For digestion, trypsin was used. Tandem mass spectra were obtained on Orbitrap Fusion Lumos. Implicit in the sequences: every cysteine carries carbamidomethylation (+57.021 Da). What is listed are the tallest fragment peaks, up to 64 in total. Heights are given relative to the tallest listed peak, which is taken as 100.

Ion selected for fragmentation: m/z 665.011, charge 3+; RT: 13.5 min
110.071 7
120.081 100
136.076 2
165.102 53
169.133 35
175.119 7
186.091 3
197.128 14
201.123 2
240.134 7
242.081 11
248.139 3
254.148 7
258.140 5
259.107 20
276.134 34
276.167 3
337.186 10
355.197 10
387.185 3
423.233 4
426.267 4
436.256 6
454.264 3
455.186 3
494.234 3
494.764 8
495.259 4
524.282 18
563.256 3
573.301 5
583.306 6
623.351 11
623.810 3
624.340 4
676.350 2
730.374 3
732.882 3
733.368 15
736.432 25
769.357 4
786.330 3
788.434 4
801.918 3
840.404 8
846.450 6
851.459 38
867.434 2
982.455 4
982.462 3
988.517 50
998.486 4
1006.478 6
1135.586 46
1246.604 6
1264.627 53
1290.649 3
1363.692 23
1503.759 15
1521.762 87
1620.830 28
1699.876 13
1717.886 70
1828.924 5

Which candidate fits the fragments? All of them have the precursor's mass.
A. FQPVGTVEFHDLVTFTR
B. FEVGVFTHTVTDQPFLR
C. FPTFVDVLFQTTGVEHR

A
Matched b and y ions: 16 for A, 1 for B and 1 for C.

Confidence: near certain
Fragment assignments: [(110.071, "imm H"), (120.081, "imm F"), (169.133, "int. PV-CO"), (175.119, "y1"), (197.128, "int. PV"), (201.123, "int. TV"), (248.139, "a2"), (254.148, "int. PVG"), (259.107, "b2-NH3"), (276.134, "b2"), (276.167, "y2"), (355.197, "int. PVGT"), (387.185, "int. GTVE"), (423.233, "y3"), (454.264, "int. PVGTV"), (494.764, "y8²⁺"), (524.282, "y4"), (573.301, "y15³⁺"), (583.306, "int. PVGTVE"), (623.351, "y5"), (623.810, "y10-H2O²⁺"), (732.882, "y12²⁺"), (736.432, "y6"), (801.918, "y14-H2O²⁺"), (851.459, "y7"), (988.517, "y8"), (1135.586, "y9"), (1264.627, "y10"), (1363.692, "y11"), (1503.759, "y13-H2O"), (1521.762, "y13"), (1620.830, "y14"), (1828.924, "y16-NH3")]